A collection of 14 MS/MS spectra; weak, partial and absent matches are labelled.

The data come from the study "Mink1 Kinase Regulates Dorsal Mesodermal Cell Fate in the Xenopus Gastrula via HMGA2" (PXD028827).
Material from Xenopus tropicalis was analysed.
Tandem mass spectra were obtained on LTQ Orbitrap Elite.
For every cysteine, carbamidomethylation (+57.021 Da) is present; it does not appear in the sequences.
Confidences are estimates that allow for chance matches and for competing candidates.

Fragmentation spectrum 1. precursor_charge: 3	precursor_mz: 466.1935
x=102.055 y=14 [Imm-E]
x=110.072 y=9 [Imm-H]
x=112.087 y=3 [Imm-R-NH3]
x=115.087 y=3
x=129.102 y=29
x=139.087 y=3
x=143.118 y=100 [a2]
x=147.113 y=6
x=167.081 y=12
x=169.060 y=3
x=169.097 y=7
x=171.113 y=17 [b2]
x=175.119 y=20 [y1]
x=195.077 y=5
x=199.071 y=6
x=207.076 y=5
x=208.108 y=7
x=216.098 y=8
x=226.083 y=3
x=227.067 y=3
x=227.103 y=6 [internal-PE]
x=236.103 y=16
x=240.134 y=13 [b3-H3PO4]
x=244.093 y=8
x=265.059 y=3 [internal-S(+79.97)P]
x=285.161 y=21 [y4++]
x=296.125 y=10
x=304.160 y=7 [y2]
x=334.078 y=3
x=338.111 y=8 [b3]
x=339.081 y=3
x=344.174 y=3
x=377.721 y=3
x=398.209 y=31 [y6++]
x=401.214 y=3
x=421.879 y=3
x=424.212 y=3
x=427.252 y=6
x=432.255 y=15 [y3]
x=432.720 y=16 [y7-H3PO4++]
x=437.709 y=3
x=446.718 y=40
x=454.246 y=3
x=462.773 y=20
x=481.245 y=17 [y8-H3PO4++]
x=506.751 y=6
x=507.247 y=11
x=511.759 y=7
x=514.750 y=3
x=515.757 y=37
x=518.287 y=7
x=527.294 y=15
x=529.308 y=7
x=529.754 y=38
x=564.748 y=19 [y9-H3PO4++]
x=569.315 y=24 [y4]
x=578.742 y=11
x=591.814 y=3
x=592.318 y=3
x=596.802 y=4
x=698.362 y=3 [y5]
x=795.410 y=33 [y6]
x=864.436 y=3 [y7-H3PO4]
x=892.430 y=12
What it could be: {"AVS(+79.97)PS(+79.97)PEHKER": "99%"}

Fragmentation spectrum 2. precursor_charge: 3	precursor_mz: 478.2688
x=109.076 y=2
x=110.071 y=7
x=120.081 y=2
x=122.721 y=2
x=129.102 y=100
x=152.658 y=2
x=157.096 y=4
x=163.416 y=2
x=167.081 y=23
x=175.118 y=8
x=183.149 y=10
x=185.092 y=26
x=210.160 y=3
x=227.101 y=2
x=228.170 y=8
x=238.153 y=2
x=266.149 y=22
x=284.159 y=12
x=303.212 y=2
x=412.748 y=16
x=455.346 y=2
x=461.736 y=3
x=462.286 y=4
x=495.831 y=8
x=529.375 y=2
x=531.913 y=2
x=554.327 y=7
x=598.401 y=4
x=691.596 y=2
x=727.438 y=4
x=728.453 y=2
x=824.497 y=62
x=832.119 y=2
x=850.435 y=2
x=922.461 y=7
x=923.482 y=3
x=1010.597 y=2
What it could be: no reliable match

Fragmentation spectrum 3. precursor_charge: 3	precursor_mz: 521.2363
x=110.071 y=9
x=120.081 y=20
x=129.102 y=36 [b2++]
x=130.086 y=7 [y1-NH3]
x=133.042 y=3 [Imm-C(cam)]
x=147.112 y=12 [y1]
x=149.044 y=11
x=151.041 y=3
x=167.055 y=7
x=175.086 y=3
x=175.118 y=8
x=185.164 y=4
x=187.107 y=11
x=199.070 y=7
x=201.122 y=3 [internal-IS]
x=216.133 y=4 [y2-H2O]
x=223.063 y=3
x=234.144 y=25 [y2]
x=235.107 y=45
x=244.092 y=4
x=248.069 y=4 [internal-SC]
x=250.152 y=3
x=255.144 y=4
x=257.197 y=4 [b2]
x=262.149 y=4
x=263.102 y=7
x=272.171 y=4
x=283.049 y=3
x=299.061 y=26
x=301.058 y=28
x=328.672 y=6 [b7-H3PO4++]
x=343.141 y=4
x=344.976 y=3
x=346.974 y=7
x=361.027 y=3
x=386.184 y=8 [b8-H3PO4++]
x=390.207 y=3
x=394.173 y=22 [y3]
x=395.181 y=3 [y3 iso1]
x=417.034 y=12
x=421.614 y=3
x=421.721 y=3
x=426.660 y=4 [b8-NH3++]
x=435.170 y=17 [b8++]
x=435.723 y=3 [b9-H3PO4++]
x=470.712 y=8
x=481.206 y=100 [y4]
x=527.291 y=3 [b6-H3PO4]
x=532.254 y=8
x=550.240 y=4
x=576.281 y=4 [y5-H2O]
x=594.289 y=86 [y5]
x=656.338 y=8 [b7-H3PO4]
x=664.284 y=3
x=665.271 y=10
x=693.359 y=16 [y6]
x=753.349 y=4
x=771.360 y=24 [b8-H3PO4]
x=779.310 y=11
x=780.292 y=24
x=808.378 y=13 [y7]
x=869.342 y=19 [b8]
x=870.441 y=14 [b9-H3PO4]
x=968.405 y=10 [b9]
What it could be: {"KKGSGS(+79.97)EDVISCSK": "55%", "KKGS(+79.97)GSEDVISCSK": "40%"}

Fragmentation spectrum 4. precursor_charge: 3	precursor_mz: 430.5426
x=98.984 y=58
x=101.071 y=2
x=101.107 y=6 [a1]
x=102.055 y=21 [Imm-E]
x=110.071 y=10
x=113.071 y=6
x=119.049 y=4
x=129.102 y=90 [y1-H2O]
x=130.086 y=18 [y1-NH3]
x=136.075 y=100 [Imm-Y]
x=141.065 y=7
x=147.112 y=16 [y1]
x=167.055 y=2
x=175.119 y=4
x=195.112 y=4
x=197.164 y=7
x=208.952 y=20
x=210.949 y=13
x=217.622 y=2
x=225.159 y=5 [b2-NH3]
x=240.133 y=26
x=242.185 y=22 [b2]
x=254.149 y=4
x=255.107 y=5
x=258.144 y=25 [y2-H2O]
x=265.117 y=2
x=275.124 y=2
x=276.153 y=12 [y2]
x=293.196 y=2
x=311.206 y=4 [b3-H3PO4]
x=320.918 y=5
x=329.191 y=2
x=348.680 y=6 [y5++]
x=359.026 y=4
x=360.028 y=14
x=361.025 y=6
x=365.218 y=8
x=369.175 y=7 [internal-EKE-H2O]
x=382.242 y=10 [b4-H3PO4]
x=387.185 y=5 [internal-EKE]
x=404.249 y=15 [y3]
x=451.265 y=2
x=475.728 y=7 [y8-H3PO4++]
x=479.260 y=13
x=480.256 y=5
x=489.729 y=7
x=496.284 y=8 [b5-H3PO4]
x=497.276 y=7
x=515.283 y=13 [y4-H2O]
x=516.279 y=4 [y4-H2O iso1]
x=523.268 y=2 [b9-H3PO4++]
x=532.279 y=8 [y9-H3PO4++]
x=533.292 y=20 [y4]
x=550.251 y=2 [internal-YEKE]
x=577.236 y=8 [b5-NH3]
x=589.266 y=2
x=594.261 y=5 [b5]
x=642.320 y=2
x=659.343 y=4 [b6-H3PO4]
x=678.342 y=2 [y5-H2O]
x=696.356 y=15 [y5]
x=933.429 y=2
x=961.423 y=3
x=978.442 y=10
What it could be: {"KLS(+79.97)ANYEKEK": "99%"}

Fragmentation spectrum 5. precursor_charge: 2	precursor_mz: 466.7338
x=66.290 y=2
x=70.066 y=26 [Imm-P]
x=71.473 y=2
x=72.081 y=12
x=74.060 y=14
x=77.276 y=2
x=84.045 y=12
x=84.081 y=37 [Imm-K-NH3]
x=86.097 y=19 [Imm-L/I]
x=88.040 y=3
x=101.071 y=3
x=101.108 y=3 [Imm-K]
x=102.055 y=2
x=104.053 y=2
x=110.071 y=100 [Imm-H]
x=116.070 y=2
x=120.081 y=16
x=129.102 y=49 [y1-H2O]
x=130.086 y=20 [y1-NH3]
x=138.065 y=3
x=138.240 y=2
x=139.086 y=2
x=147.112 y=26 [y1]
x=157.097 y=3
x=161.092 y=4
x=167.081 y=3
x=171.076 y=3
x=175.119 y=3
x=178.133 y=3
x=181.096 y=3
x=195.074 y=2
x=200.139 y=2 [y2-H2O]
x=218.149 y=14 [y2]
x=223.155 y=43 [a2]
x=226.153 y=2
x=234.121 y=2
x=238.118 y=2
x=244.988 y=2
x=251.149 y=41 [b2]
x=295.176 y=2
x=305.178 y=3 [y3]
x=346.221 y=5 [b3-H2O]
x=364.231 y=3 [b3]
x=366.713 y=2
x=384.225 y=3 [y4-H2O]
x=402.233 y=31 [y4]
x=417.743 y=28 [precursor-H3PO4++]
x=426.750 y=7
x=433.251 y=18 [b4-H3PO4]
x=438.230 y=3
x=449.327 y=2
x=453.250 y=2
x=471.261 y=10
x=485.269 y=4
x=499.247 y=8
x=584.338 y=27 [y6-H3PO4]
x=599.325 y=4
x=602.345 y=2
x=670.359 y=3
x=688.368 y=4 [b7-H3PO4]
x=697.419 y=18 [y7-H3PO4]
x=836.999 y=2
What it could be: {"HLLS(+79.97)PSAK": "99%"}

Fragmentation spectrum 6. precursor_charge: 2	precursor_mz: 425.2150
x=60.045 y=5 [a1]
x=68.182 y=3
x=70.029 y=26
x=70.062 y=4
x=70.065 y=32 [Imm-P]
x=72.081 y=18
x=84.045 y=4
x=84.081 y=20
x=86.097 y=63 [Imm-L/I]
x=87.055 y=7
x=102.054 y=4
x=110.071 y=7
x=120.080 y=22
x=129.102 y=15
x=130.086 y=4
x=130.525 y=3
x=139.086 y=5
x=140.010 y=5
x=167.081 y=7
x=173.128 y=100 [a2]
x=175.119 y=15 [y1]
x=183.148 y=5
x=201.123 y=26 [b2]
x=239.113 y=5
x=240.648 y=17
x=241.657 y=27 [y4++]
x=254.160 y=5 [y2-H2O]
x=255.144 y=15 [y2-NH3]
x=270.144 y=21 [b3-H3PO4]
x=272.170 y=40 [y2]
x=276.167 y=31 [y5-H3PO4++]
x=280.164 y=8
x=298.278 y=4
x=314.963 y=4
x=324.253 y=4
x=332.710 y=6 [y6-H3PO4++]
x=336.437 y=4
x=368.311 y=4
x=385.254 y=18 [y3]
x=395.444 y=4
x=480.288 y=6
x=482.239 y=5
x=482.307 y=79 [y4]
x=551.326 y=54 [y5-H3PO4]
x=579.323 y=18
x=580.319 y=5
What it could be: {"SLS(+79.97)PLPR": "99%"}

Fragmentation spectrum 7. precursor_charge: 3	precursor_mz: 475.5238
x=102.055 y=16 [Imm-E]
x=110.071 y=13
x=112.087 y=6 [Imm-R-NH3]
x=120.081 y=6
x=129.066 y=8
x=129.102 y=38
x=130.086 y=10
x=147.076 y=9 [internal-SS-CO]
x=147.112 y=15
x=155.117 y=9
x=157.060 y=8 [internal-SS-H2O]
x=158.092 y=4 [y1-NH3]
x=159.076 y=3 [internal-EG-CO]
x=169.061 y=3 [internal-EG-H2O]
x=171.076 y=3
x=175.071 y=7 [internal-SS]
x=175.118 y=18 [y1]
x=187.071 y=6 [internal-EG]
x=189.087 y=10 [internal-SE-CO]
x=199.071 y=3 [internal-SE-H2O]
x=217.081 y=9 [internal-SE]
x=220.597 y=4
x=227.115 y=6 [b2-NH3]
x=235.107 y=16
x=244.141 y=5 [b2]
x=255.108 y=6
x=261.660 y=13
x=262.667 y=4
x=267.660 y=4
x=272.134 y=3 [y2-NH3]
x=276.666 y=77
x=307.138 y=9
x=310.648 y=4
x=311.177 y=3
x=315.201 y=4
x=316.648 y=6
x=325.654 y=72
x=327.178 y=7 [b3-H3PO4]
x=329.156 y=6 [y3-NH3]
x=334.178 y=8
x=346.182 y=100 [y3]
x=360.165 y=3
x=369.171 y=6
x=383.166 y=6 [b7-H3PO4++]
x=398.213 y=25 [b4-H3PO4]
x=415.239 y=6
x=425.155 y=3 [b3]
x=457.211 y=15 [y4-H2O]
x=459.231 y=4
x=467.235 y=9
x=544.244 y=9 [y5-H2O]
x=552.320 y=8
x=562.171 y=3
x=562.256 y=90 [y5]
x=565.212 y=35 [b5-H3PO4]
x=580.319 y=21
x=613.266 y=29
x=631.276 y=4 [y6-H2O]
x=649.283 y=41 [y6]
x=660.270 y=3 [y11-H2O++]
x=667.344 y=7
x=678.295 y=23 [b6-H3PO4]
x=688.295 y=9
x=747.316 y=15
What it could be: {"SRT(+79.97)AS(+79.97)LSSEGNR": "85%", "S(+79.97)RTAS(+79.97)LSSEGNR": "15%"}

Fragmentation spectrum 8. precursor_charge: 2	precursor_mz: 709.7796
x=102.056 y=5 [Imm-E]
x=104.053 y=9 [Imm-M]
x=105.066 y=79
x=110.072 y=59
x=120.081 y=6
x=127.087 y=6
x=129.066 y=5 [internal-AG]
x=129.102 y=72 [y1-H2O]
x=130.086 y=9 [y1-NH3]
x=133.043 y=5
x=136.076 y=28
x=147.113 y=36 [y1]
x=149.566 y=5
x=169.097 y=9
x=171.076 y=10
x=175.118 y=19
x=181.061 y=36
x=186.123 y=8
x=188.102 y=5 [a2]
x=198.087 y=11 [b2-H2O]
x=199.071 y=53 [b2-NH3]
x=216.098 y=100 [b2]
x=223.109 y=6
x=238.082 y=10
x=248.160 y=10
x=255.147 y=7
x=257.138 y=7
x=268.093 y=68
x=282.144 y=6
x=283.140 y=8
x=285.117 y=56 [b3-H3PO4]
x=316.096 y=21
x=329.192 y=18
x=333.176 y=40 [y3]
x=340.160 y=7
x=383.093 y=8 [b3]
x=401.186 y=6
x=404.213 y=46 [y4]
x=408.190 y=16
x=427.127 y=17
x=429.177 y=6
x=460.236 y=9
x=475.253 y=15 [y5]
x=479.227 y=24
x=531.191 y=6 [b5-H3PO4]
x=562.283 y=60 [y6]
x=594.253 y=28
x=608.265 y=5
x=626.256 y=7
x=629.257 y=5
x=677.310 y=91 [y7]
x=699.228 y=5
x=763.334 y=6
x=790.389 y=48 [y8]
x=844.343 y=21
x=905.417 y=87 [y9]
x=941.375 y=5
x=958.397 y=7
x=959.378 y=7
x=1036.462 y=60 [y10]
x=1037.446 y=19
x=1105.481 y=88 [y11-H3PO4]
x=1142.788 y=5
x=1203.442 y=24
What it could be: {"SQS(+79.97)MDIDSAAGEK": "99%"}

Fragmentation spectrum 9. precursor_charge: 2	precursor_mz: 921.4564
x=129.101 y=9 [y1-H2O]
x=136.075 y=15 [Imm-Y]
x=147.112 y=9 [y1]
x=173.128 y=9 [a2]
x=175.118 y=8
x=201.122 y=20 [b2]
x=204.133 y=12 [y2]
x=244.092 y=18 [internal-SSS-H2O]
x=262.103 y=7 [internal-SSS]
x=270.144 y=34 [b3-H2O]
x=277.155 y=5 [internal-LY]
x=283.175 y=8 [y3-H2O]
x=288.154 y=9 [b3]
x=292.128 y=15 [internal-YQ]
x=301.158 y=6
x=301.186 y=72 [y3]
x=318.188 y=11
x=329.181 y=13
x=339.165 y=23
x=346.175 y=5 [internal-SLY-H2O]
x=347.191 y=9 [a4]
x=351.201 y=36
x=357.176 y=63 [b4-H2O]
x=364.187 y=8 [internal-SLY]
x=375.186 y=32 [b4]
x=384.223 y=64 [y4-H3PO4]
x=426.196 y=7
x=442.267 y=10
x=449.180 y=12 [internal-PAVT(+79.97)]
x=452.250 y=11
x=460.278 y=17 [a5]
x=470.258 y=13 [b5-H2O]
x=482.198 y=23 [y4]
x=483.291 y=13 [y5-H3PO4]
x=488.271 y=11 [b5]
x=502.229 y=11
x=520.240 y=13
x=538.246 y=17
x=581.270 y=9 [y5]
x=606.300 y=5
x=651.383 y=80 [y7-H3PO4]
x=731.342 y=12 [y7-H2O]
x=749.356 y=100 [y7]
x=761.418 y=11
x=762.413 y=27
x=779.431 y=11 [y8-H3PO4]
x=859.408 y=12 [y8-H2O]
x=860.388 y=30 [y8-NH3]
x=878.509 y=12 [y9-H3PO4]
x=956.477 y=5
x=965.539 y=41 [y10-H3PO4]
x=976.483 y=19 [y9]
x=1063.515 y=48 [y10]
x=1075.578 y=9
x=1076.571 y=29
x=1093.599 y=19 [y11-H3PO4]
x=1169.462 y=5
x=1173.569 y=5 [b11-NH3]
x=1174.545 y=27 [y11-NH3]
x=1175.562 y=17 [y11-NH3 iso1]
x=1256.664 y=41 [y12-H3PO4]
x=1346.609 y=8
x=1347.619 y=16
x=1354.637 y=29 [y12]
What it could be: {"ISSSLYQSVQPAVT(+79.97)PGK": "99%"}

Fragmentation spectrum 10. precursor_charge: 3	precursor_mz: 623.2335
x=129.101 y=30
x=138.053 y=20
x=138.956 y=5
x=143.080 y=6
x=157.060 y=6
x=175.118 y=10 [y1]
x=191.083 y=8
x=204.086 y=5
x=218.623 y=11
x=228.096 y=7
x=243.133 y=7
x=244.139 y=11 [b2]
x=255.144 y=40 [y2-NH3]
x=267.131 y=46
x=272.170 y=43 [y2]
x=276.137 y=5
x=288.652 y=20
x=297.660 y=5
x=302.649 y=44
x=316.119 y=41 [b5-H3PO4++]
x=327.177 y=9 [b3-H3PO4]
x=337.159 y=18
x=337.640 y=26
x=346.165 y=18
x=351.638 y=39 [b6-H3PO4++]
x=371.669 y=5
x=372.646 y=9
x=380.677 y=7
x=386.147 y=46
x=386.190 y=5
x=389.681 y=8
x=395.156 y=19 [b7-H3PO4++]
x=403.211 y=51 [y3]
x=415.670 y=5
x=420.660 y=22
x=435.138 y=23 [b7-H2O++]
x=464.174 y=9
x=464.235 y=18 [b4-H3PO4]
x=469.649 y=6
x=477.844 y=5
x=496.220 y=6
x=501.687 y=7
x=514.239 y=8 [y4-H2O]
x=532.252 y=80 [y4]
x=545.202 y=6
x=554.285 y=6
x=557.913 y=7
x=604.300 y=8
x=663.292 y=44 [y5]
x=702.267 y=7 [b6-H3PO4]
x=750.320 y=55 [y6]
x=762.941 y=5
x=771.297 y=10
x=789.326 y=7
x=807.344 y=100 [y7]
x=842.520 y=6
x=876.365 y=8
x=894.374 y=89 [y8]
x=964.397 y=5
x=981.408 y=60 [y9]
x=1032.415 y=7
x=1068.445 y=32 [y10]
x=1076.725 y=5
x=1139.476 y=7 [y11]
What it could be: {"SRT(+79.97)HS(+79.97)ASSSGSMEMPR": "50%", "S(+79.97)RTHS(+79.97)ASSSGSMEMPR": "45%"}

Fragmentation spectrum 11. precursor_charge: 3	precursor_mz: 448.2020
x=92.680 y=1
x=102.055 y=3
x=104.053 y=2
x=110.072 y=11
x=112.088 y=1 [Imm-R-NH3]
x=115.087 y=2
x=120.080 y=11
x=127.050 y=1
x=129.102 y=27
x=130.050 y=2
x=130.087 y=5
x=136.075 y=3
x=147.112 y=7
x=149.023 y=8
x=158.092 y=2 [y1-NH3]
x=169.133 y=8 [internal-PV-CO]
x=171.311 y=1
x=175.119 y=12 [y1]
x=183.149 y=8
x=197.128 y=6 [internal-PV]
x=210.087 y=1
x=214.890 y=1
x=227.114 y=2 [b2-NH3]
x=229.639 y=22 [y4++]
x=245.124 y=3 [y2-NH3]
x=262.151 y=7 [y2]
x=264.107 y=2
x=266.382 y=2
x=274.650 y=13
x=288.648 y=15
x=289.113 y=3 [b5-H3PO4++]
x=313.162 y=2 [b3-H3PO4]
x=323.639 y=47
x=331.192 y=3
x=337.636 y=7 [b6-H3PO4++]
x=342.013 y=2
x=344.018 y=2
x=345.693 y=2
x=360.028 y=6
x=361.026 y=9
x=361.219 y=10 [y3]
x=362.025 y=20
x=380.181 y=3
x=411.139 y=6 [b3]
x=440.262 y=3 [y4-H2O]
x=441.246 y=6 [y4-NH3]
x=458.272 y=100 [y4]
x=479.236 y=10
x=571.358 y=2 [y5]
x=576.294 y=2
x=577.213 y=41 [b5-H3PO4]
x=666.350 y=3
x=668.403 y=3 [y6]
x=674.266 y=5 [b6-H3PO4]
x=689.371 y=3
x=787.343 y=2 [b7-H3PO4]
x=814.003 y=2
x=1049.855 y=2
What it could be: {"SRS(+79.97)PS(+79.97)PLPVSR": "85%", "S(+79.97)RSPS(+79.97)PLPVSR": "15%"}

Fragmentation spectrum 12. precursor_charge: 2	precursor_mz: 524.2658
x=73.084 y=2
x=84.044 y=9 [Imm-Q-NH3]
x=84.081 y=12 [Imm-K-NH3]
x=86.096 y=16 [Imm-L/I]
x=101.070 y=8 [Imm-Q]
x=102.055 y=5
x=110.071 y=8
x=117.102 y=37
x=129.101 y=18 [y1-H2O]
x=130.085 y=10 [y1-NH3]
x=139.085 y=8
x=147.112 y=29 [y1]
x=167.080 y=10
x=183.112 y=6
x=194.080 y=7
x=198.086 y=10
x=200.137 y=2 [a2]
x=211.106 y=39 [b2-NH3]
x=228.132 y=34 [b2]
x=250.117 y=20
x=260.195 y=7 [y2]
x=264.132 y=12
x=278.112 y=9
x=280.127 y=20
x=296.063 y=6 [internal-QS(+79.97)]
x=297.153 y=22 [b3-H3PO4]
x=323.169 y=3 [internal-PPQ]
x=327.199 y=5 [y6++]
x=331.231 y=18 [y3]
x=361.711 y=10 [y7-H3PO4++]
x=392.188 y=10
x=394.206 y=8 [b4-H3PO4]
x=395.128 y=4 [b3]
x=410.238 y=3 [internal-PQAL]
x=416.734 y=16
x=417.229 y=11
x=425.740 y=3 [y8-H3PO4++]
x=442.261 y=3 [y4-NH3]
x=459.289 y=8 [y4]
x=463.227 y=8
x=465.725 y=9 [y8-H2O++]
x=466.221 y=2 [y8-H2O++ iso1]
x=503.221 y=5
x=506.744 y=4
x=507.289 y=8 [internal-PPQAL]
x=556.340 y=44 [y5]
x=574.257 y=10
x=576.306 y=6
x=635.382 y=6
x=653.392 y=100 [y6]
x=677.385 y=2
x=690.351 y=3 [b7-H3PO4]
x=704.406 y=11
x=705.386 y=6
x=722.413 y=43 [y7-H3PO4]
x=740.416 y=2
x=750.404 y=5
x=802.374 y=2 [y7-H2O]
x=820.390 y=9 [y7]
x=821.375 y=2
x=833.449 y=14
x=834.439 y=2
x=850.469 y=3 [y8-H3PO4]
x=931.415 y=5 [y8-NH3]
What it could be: {"VQS(+79.97)PPQALK": "99%"}

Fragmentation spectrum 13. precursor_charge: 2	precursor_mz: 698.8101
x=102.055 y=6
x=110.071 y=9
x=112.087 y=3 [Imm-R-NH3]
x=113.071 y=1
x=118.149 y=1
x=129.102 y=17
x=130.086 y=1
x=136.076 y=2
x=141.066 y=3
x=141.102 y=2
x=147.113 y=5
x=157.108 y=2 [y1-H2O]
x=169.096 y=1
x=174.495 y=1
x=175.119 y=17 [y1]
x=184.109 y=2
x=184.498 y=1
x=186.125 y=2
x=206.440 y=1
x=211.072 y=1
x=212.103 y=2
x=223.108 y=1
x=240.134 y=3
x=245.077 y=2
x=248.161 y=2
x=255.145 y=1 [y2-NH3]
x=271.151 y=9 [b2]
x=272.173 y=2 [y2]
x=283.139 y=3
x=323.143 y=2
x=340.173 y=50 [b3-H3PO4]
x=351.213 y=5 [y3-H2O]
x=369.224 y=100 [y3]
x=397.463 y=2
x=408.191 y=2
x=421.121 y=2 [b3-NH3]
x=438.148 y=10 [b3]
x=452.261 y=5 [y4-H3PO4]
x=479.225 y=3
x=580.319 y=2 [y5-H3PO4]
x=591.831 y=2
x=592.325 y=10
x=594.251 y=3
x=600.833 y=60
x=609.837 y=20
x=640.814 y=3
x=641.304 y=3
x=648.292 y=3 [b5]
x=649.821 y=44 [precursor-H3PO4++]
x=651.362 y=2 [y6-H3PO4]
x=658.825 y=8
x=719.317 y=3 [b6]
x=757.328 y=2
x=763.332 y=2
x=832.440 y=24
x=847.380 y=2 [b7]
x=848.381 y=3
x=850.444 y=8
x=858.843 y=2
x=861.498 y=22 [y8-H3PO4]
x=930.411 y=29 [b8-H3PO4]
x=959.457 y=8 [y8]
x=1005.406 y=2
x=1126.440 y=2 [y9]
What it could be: {"RNS(+79.97)PLAQT(+79.97)PPR": "99%"}

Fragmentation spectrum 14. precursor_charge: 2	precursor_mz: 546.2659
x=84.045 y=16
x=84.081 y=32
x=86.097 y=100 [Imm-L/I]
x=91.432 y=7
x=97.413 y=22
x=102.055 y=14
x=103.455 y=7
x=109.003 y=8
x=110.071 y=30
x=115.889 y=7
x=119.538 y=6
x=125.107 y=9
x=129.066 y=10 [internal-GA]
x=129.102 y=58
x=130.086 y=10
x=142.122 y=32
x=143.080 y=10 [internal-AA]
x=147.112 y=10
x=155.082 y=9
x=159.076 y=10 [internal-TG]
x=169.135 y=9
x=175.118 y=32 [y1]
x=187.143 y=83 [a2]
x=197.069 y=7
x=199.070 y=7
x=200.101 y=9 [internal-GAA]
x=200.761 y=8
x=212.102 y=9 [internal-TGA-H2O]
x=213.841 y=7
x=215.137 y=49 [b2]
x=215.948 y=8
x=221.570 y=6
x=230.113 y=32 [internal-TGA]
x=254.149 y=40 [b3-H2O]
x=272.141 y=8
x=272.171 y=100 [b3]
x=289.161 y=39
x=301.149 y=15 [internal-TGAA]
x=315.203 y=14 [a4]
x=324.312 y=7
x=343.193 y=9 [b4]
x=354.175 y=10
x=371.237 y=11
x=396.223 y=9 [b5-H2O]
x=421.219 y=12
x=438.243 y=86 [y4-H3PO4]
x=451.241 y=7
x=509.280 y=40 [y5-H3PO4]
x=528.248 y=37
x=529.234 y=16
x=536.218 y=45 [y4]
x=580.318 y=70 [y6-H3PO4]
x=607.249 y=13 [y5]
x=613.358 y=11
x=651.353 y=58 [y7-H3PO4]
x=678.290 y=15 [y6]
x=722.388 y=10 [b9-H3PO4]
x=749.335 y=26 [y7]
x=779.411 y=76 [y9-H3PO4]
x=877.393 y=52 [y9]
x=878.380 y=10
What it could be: {"LTGAAAAPS(+79.97)PR": "99%"}